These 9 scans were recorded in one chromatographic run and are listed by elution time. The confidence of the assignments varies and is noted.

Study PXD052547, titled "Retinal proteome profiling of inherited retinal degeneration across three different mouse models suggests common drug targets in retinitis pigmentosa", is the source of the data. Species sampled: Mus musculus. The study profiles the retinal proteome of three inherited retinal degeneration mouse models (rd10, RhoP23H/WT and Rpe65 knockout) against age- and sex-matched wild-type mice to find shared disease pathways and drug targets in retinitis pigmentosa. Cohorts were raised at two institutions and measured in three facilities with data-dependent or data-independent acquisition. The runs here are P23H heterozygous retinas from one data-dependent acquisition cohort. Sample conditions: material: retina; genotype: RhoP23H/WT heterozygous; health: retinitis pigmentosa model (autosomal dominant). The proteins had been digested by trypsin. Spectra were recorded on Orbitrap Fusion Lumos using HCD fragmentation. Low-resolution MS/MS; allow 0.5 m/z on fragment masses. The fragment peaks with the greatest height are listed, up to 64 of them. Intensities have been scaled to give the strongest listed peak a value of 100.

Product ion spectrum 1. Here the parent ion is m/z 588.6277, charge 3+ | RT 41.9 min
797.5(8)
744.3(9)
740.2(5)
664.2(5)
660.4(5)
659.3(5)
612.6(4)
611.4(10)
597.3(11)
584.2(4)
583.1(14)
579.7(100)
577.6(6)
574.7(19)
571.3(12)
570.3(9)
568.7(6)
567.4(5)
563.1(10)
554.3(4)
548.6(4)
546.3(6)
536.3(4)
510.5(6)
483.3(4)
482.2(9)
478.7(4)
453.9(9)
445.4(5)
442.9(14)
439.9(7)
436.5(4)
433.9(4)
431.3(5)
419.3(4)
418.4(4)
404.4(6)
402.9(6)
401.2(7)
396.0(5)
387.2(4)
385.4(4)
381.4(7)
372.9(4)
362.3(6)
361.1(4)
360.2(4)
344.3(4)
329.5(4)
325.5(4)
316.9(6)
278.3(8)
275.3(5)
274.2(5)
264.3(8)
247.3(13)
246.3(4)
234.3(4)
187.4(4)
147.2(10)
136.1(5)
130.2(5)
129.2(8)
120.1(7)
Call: K(carb)KHPDASVNFSEFSK 0.85 or KK(carb)HPDASVNFSEFSK 0.05
Mods: carbamylation on K1
Calculated monoisotopic mass: 1762.8638 Da
Residues whose order the peaks leave open: K1-V8, S11-E12
Fragment annotation, assuming the first:
797.5(8) "n/a"
744.3(9) "y6"
740.2(5) "n/a"
664.2(5) "n/a"
660.4(5) "n/a"
659.3(5) "n/a"
612.6(4) "n/a"
611.4(10) "n/a"
597.3(11) "y5"
584.2(4) "n/a"
583.1(14) "n/a"
579.7(100) "n/a"
577.6(6) "n/a"
574.7(19) "n/a"
571.3(12) "n/a"
570.3(9) "n/a"
568.7(6) "n/a"
567.4(5) "n/a"
563.1(10) "n/a"
554.3(4) "n/a"
548.6(4) "n/a"
546.3(6) "n/a"
536.3(4) "n/a"
510.5(6) "n/a"
483.3(4) "n/a"
482.2(9) "n/a"
478.7(4) "n/a"
453.9(9) "b8^2"
445.4(5) "n/a"
442.9(14) "n/a"
439.9(7) "n/a"
436.5(4) "n/a"
433.9(4) "n/a"
431.3(5) "n/a"
419.3(4) "n/a"
418.4(4) "n/a"
404.4(6) "n/a"
402.9(6) "n/a"
401.2(7) "n/a"
396.0(5) "n/a"
387.2(4) "n/a"
385.4(4) "n/a"
381.4(7) "y3"
372.9(4) "n/a"
362.3(6) "n/a"
361.1(4) "n/a"
360.2(4) "n/a"
344.3(4) "n/a"
329.5(4) "n/a"
325.5(4) "n/a"
316.9(6) "n/a"
278.3(8) "n/a"
275.3(5) "n/a"
274.2(5) "n/a"
264.3(8) "n/a"
247.3(13) "n/a"
246.3(4) "n/a"
234.3(4) "y2"
187.4(4) "n/a"
147.2(10) "y1"
136.1(5) "n/a"
130.2(5) "n/a"
129.2(8) "n/a"
120.1(7) "Imm-F"

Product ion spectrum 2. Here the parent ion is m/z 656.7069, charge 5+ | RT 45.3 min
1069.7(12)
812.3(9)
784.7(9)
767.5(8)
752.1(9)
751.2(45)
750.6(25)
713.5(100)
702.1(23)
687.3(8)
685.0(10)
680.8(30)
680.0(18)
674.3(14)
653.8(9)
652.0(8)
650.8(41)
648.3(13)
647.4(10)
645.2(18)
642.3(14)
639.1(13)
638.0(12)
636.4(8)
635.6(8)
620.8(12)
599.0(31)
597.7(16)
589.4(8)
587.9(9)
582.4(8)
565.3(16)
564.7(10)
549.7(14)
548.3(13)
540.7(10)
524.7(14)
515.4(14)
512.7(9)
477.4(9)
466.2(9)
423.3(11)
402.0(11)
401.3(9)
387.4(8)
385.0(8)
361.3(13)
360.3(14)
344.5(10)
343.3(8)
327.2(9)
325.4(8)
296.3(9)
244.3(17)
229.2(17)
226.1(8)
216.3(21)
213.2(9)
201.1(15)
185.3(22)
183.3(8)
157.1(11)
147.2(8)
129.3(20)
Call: NETGGGEGVEVLVNEPYEKDDGEKGQYTHK picked at isotope +1 0.40 or NETGGGEGVEVLVNEPYEKDDGEKGQ(deam)YTHK 0.25 or NETGGGEGVEVLVN(deam)EPYEKDDGEKGQYTHK 0.20 or anything else 0.15
Species: Mus musculus
Fragment annotation, assuming the first:
1069.7(12) "n/a"
812.3(9) "n/a"
784.7(9) "n/a"
767.5(8) "n/a"
752.1(9) "n/a"
751.2(45) "n/a"
750.6(25) "n/a"
713.5(100) "n/a"
702.1(23) "b8"
687.3(8) "n/a"
685.0(10) "n/a"
680.8(30) "n/a"
680.0(18) "n/a"
674.3(14) "n/a"
653.8(9) "n/a"
652.0(8) "n/a"
650.8(41) "n/a"
648.3(13) "n/a"
647.4(10) "n/a"
645.2(18) "b7"
642.3(14) "n/a"
639.1(13) "n/a"
638.0(12) "n/a"
636.4(8) "n/a"
635.6(8) "n/a"
620.8(12) "n/a"
599.0(31) "y15^3"
597.7(16) "n/a"
589.4(8) "n/a"
587.9(9) "n/a"
582.4(8) "n/a"
565.3(16) "n/a"
564.7(10) "n/a"
549.7(14) "n/a"
548.3(13) "y4"
540.7(10) "n/a"
524.7(14) "n/a"
515.4(14) "n/a"
512.7(9) "n/a"
477.4(9) "n/a"
466.2(9) "n/a"
423.3(11) "n/a"
402.0(11) "b4"
401.3(9) "n/a"
387.4(8) "n/a"
385.0(8) "y3 or b4-17"
361.3(13) "n/a"
360.3(14) "n/a"
344.5(10) "n/a"
343.3(8) "n/a"
327.2(9) "b3-18"
325.4(8) "n/a"
296.3(9) "n/a"
244.3(17) "n/a"
229.2(17) "n/a"
226.1(8) "b2-18"
216.3(21) "n/a"
213.2(9) "n/a"
201.1(15) "n/a"
185.3(22) "n/a"
183.3(8) "n/a"
157.1(11) "n/a"
147.2(8) "y1"
129.3(20) "n/a"

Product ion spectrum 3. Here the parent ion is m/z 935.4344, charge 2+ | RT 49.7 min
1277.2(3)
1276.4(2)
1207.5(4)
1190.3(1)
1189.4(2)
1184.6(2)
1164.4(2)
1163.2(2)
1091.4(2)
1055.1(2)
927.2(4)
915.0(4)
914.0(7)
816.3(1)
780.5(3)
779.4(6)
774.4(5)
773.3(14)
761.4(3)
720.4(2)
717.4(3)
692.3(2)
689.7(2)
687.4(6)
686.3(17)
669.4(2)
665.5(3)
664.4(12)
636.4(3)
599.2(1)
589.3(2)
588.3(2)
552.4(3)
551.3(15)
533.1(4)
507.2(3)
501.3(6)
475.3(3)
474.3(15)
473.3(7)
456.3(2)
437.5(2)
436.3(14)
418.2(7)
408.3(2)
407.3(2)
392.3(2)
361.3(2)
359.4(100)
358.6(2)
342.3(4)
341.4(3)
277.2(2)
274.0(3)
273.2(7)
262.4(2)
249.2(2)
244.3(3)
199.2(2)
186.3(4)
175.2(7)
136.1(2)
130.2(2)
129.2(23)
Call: SGKYDLDFK(carb)SPDDPSR 0.90
Mods: carbamylation on K9
Calculated monoisotopic mass: 1868.8541 Da
Species: Mus musculus
Residues whose order the peaks leave open: S1-K3, F8-K9, P11-D12
Fragment annotation:
1277.2(3) "n/a"
1276.4(2) "n/a"
1207.5(4) "n/a"
1190.3(1) "n/a"
1189.4(2) "n/a"
1184.6(2) "b10"
1164.4(2) "n/a"
1163.2(2) "n/a"
1091.4(2) "n/a"
1055.1(2) "n/a"
927.2(4) "n/a"
915.0(4) "n/a"
914.0(7) "n/a"
816.3(1) "n/a"
780.5(3) "b7 isotope"
779.4(6) "b7"
774.4(5) "y7 isotope"
773.3(14) "y7"
761.4(3) "b7-18"
720.4(2) "n/a"
717.4(3) "n/a"
692.3(2) "n/a"
689.7(2) "n/a"
687.4(6) "y6 isotope"
686.3(17) "y6"
669.4(2) "n/a"
665.5(3) "b6 isotope"
664.4(12) "b6"
636.4(3) "a6"
599.2(1) "n/a"
589.3(2) "n/a"
588.3(2) "n/a"
552.4(3) "b5 isotope"
551.3(15) "b5"
533.1(4) "n/a"
507.2(3) "n/a"
501.3(6) "n/a"
475.3(3) "y4 isotope"
474.3(15) "y4"
473.3(7) "n/a"
456.3(2) "y4-18"
437.5(2) "b4 isotope"
436.3(14) "b4"
418.2(7) "b4-18"
408.3(2) "a4"
407.3(2) "n/a"
392.3(2) "n/a"
361.3(2) "n/a"
359.4(100) "y3"
358.6(2) "n/a"
342.3(4) "y3-17"
341.4(3) "y3-18"
277.2(2) "n/a"
274.0(3) "n/a"
273.2(7) "b3"
262.4(2) "y2"
249.2(2) "n/a"
244.3(3) "y2-18"
199.2(2) "n/a"
186.3(4) "n/a"
175.2(7) "y1"
136.1(2) "n/a"
130.2(2) "n/a"
129.2(23) "n/a"

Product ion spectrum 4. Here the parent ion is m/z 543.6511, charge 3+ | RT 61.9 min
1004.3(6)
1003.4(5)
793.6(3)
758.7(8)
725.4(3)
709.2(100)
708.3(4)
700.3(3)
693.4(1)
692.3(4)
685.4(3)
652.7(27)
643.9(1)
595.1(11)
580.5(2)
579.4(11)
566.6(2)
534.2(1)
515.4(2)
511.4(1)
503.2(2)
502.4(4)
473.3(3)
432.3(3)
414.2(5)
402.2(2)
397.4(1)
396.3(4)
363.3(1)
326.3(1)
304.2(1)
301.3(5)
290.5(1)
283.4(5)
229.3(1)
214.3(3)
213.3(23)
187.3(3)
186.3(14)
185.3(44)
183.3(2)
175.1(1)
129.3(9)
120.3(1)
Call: LVIN(deam)GKPITIFQER 0.90
Mods: deamidation on N4
Calculated monoisotopic mass: 1627.9297 Da
Residues whose order the peaks leave open: G5-K6, P7-I8, Q12-R14
Fragment annotation:
1004.3(6) "n/a"
1003.4(5) "n/a"
793.6(3) "y6"
758.7(8) "y13^2"
725.4(3) "n/a"
709.2(100) "y12^2"
708.3(4) "n/a"
700.3(3) "n/a"
693.4(1) "y5 isotope"
692.3(4) "y5"
685.4(3) "n/a"
652.7(27) "y11^2"
643.9(1) "n/a"
595.1(11) "y10^2"
580.5(2) "y4 isotope"
579.4(11) "y4"
566.6(2) "n/a"
534.2(1) "n/a"
515.4(2) "n/a"
511.4(1) "n/a"
503.2(2) "n/a"
502.4(4) "y8^2"
473.3(3) "n/a"
432.3(3) "y3"
414.2(5) "y3-18"
402.2(2) "n/a"
397.4(1) "n/a"
396.3(4) "n/a"
363.3(1) "n/a"
326.3(1) "b3"
304.2(1) "n/a"
301.3(5) "n/a"
290.5(1) "n/a"
283.4(5) "n/a"
229.3(1) "n/a"
214.3(3) "n/a"
213.3(23) "b2"
187.3(3) "n/a"
186.3(14) "n/a"
185.3(44) "a2"
183.3(2) "n/a"
175.1(1) "n/a"
129.3(9) "n/a"
120.3(1) "n/a"

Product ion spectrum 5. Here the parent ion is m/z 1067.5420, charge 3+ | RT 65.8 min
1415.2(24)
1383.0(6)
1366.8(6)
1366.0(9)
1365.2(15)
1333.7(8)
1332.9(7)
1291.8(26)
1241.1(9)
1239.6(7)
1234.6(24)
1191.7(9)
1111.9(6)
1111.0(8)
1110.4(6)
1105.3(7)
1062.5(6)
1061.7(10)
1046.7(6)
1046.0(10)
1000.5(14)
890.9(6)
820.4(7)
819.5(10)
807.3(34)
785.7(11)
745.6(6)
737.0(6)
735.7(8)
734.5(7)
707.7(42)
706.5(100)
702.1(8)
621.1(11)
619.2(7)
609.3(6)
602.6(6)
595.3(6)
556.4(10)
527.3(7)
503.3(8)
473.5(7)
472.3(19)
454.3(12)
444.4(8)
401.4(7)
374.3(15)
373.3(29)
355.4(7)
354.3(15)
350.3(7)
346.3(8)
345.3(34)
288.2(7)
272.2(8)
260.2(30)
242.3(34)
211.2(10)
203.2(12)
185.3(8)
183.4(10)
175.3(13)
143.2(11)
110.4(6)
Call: unknown

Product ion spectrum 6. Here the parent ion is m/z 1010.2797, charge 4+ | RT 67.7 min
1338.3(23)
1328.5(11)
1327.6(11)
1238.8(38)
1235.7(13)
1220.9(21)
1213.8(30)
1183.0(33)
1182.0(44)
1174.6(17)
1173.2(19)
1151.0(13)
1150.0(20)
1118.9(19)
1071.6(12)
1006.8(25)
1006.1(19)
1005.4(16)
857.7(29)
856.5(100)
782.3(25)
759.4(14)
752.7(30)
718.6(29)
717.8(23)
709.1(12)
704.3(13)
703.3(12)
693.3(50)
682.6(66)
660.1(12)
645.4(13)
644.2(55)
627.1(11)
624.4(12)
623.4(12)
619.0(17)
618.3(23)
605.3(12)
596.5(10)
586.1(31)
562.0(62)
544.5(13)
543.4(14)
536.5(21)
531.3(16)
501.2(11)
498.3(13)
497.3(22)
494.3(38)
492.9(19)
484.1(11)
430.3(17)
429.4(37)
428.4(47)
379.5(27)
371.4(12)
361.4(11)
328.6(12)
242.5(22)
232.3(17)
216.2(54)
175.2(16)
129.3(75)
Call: KLHDEEIQELQAQIQ(deam)EQHVQIDVDVSKPDLTAALR 0.25 or KLHDEEIQELQAQIQEQ(deam)HVQIDVDVSKPDLTAALR 0.20 or KLHDEEIQELQAQIQEQHVQIDVDVSKPDLTAALR picked at isotope +1 0.20 or KLHDEEIQELQAQIQEQHVQ(deam)IDVDVSKPDLTAALR 0.15 or anything else 0.20
Species: Mus musculus
Fragment annotation, assuming the first:
1338.3(23) "y24^2"
1328.5(11) "n/a"
1327.6(11) "n/a"
1238.8(38) "y22^2"
1235.7(13) "b10"
1220.9(21) "y32^3"
1213.8(30) "b20^2"
1183.0(33) "n/a"
1182.0(44) "y21^2"
1174.6(17) "n/a"
1173.2(19) "n/a"
1151.0(13) "n/a"
1150.0(20) "b19^2"
1118.9(19) "n/a"
1071.6(12) "y10"
1006.8(25) "n/a"
1006.1(19) "precursor-18^4"
1005.4(16) "n/a"
857.7(29) "n/a"
856.5(100) "y8"
782.3(25) "b13^2"
759.4(14) "y7"
752.7(30) "b6"
718.6(29) "n/a"
717.8(23) "n/a"
709.1(12) "n/a"
704.3(13) "n/a"
703.3(12) "n/a"
693.3(50) "y13^2"
682.6(66) "b11^2"
660.1(12) "y18^3"
645.4(13) "n/a"
644.2(55) "n/a"
627.1(11) "n/a"
624.4(12) "n/a"
623.4(12) "b5"
619.0(17) "n/a"
618.3(23) "b10^2"
605.3(12) "b5-18"
596.5(10) "n/a"
586.1(31) "y11^2"
562.0(62) "b9^2"
544.5(13) "n/a"
543.4(14) "n/a"
536.5(21) "y10^2"
531.3(16) "y5"
501.2(11) "n/a"
498.3(13) "n/a"
497.3(22) "b8^2"
494.3(38) "b4"
492.9(19) "y9^2"
484.1(11) "n/a"
430.3(17) "n/a"
429.4(37) "n/a"
428.4(47) "n/a"
379.5(27) "b3"
371.4(12) "n/a"
361.4(11) "n/a"
328.6(12) "n/a"
242.5(22) "b2"
232.3(17) "n/a"
216.2(54) "n/a"
175.2(16) "y1"
129.3(75) "n/a"

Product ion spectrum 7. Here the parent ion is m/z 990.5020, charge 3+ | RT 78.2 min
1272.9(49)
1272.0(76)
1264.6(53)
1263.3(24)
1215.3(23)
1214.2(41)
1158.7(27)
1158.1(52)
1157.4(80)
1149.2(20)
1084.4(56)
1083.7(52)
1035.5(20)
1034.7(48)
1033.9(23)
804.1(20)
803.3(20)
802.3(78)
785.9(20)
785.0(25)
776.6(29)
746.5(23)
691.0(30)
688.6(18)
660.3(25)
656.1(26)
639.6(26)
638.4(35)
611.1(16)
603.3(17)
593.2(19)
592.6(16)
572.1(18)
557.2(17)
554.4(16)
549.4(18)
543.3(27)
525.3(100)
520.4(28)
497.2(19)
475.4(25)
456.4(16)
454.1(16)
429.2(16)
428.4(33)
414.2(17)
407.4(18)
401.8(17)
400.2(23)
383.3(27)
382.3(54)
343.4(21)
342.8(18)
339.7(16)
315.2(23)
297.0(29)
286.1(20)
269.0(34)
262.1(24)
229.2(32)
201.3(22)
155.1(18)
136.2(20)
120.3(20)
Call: EAGGIDLFVGGIGPDGHIAFN(deam)EPGSSLVSR 0.40 or EAGGIDLFVGGIGPDGHIAFNEPGSSLVSR picked at isotope +1 0.40 or anything else 0.20
Fragment annotation, assuming the first:
1272.9(49) "n/a"
1272.0(76) "y25^2"
1264.6(53) "y12"
1263.3(24) "n/a"
1215.3(23) "n/a"
1214.2(41) "y24^2"
1158.7(27) "n/a"
1158.1(52) "n/a"
1157.4(80) "y23^2"
1149.2(20) "n/a"
1084.4(56) "y22^2 or b22^2"
1083.7(52) "n/a"
1035.5(20) "n/a"
1034.7(48) "y21^2"
1033.9(23) "n/a"
804.1(20) "n/a"
803.3(20) "n/a"
802.3(78) "y8"
785.9(20) "n/a"
785.0(25) "n/a"
776.6(29) "n/a"
746.5(23) "n/a"
691.0(30) "b15-18^2"
688.6(18) "n/a"
660.3(25) "n/a"
656.1(26) "n/a"
639.6(26) "n/a"
638.4(35) "b7-18"
611.1(16) "n/a"
603.3(17) "n/a"
593.2(19) "n/a"
592.6(16) "n/a"
572.1(18) "n/a"
557.2(17) "n/a"
554.4(16) "n/a"
549.4(18) "n/a"
543.3(27) "b6 or y5-18"
525.3(100) "n/a"
520.4(28) "n/a"
497.2(19) "n/a"
475.4(25) "n/a"
456.4(16) "y4-18"
454.1(16) "n/a"
429.2(16) "n/a"
428.4(33) "b5"
414.2(17) "n/a"
407.4(18) "n/a"
401.8(17) "y8^2"
400.2(23) "a5"
383.3(27) "n/a"
382.3(54) "n/a"
343.4(21) "n/a"
342.8(18) "n/a"
339.7(16) "n/a"
315.2(23) "b4"
297.0(29) "b4-18"
286.1(20) "n/a"
269.0(34) "n/a"
262.1(24) "y2"
229.2(32) "n/a"
201.3(22) "n/a"
155.1(18) "n/a"
136.2(20) "n/a"
120.3(20) "Imm-F"

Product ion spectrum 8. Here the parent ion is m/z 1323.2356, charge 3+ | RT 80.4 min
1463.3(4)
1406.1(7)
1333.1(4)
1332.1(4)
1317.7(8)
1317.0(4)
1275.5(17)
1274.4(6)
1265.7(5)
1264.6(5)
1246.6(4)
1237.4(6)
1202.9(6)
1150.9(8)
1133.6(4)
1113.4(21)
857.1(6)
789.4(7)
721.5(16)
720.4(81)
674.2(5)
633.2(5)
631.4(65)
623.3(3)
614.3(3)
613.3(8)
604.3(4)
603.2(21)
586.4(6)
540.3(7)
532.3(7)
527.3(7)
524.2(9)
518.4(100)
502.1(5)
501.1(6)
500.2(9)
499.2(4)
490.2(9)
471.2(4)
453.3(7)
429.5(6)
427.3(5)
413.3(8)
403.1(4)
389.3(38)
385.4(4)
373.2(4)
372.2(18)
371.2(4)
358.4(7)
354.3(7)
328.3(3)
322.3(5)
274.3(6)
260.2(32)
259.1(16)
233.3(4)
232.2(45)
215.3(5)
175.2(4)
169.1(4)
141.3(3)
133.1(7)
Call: C(cam)VEELPEWNFDGSSTFQSEGSN(deam)SDMYLHPVAMFR 0.35 or C(cam)VEELPEWNFDGSSTFQ(deam)SEGSNSDMYLHPVAMFR 0.35 or C(cam)VEELPEWNFDGSSTFQSEGSNSDMYLHPVAMFR picked at isotope +1 0.10 or C(cam)VEELPEWN(deam)FDGSSTFQSEGSNSDMYLHPVAMFR 0.05 or anything else 0.15
Species: Mus musculus
Fragment annotation, assuming the first:
1463.3(4) "y26^2"
1406.1(7) "y25^2"
1333.1(4) "n/a"
1332.1(4) "n/a"
1317.7(8) "n/a"
1317.0(4) "n/a"
1275.5(17) "y23^2"
1274.4(6) "n/a"
1265.7(5) "n/a"
1264.6(5) "n/a"
1246.6(4) "y22^2"
1237.4(6) "n/a"
1202.9(6) "n/a"
1150.9(8) "n/a"
1133.6(4) "y9"
1113.4(21) "y29^3 or b19-18^2"
857.1(6) "n/a"
789.4(7) "n/a"
721.5(16) "y6 isotope"
720.4(81) "y6"
674.2(5) "n/a"
633.2(5) "n/a"
631.4(65) "b5"
623.3(3) "y5"
614.3(3) "b5-18 isotope"
613.3(8) "b5-18"
604.3(4) "n/a"
603.2(21) "n/a"
586.4(6) "n/a"
540.3(7) "n/a"
532.3(7) "n/a"
527.3(7) "n/a"
524.2(9) "y4"
518.4(100) "b4"
502.1(5) "n/a"
501.1(6) "n/a"
500.2(9) "b4-18"
499.2(4) "n/a"
490.2(9) "n/a"
471.2(4) "n/a"
453.3(7) "y3"
429.5(6) "n/a"
427.3(5) "n/a"
413.3(8) "n/a"
403.1(4) "n/a"
389.3(38) "b3"
385.4(4) "n/a"
373.2(4) "b3-17 isotope"
372.2(18) "b3-17"
371.2(4) "b3-18"
358.4(7) "n/a"
354.3(7) "n/a"
328.3(3) "n/a"
322.3(5) "y2"
274.3(6) "n/a"
260.2(32) "b2"
259.1(16) "n/a"
233.3(4) "n/a"
232.2(45) "a2"
215.3(5) "n/a"
175.2(4) "y1"
169.1(4) "n/a"
141.3(3) "n/a"
133.1(7) "a1"

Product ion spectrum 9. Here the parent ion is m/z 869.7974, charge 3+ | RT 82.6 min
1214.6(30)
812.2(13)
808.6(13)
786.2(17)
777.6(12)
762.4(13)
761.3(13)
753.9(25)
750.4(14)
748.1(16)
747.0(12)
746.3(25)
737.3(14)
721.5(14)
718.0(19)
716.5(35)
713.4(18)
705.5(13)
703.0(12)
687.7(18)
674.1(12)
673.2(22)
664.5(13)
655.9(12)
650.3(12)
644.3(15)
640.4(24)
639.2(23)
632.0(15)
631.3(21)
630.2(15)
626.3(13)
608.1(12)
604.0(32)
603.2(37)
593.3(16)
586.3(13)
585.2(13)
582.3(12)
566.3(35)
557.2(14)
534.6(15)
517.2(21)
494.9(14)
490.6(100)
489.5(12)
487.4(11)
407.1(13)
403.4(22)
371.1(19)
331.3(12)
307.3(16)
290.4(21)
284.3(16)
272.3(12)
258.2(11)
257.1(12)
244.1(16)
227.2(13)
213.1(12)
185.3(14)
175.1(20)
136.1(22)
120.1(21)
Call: DKENSVLTYQTILEQQILSIDR picked at isotope +1 0.98
Mods: none
Calculated monoisotopic mass: 2605.3599 Da
Species: Mus musculus
Residues whose order the peaks leave open: D1-K2, E3-V6, T8-T11, L13-Q16, I20-D21
Fragment annotation:
1214.6(30) "y10"
812.2(13) "n/a"
808.6(13) "n/a"
786.2(17) "b7"
777.6(12) "n/a"
762.4(13) "n/a"
761.3(13) "n/a"
753.9(25) "n/a"
750.4(14) "n/a"
748.1(16) "n/a"
747.0(12) "n/a"
746.3(25) "n/a"
737.3(14) "n/a"
721.5(14) "n/a"
718.0(19) "n/a"
716.5(35) "y6"
713.4(18) "n/a"
705.5(13) "n/a"
703.0(12) "n/a"
687.7(18) "n/a"
674.1(12) "b6 isotope"
673.2(22) "b6"
664.5(13) "y11^2"
655.9(12) "n/a"
650.3(12) "n/a"
644.3(15) "n/a"
640.4(24) "b11^2"
639.2(23) "n/a"
632.0(15) "n/a"
631.3(21) "n/a"
630.2(15) "n/a"
626.3(13) "n/a"
608.1(12) "y10^2"
604.0(32) "n/a"
603.2(37) "y5"
593.3(16) "n/a"
586.3(13) "n/a"
585.2(13) "n/a"
582.3(12) "n/a"
566.3(35) "n/a"
557.2(14) "b5-17"
534.6(15) "n/a"
517.2(21) "n/a"
494.9(14) "n/a"
490.6(100) "y4"
489.5(12) "n/a"
487.4(11) "n/a"
407.1(13) "n/a"
403.4(22) "y3"
371.1(19) "n/a"
331.3(12) "n/a"
307.3(16) "n/a"
290.4(21) "n/a"
284.3(16) "n/a"
272.3(12) "n/a"
258.2(11) "n/a"
257.1(12) "n/a"
244.1(16) "b2"
227.2(13) "n/a"
213.1(12) "n/a"
185.3(14) "n/a"
175.1(20) "y1"
136.1(22) "Imm-Y"
120.1(21) "n/a"